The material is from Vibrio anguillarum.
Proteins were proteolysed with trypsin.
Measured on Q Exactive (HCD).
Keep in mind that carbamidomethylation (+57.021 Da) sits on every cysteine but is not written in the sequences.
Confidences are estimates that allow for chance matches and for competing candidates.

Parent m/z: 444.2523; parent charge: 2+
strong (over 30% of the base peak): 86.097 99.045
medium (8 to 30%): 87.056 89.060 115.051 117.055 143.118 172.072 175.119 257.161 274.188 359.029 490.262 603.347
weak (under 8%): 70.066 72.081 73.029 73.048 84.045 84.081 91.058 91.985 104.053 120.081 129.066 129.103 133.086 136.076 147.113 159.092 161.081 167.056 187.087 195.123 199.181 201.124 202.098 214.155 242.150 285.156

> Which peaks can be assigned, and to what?
86.097: Imm-L/I | 603.347: y5 | 274.188: y2 | 257.161: a3 | 115.051: b1 | 172.072: b2 | 490.262: y4 | 87.056: a1 | 175.119: y1 | 285.156: b3 | 72.081: Imm-V | 201.124: LS internal | 84.045: Imm-E-H2O

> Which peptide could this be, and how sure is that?
[Carbamyl]-AGILSEVR
How sure: 85%

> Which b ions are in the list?
b1, b2 and b3.